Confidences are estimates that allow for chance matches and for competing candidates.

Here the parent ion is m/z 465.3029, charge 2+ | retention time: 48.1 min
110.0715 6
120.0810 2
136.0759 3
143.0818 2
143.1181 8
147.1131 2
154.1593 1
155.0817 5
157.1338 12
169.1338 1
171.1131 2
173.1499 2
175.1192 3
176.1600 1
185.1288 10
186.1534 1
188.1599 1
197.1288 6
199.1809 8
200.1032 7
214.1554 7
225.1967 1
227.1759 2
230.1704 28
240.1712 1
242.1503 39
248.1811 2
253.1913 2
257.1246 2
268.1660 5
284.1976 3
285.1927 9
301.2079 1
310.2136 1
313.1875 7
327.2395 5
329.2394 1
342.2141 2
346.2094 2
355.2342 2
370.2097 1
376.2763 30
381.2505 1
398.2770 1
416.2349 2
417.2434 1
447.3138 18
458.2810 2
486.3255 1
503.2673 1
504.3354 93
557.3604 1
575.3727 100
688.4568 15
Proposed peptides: {"AGIIAGAK[TMT6plex]": "very high, 99%"}
Calculated mass: 928.5909 Da; Explained intensity: 84%; Species: Drosophila melanogaster; Measured neutral mass: 928.591 Da; Order taken from the database: A1-I3
Marked peaks:
143.1181  internal-GI-CO
157.1338  internal-IA-CO
171.1131  internal-GI
185.1288  internal-IA
199.1809  internal-II-CO
200.1032  internal-AGA
214.1554  a3
227.1759  internal-II
230.1704  tag ion
242.1503  b3
284.1976  internal-GII
313.1875  internal-IAGA
327.2395  a4
355.2342  b4
376.2763  y1
447.3138  y2
486.3255  y3-H2O
504.3354  y3
557.3604  y4-H2O
575.3727  y4
688.4568  y5

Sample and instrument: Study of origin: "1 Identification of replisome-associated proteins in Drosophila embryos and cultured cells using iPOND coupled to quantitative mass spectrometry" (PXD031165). The material is from Drosophila melanogaster. Sample details: extract: iPOND streptavidin pull-down of EdU-labelled nascent chromatin; multiplexed conditions: EdU pulse and thymidine chase replicates. Peptides were produced with trypsin as the protease. Fragmentation method: HCD.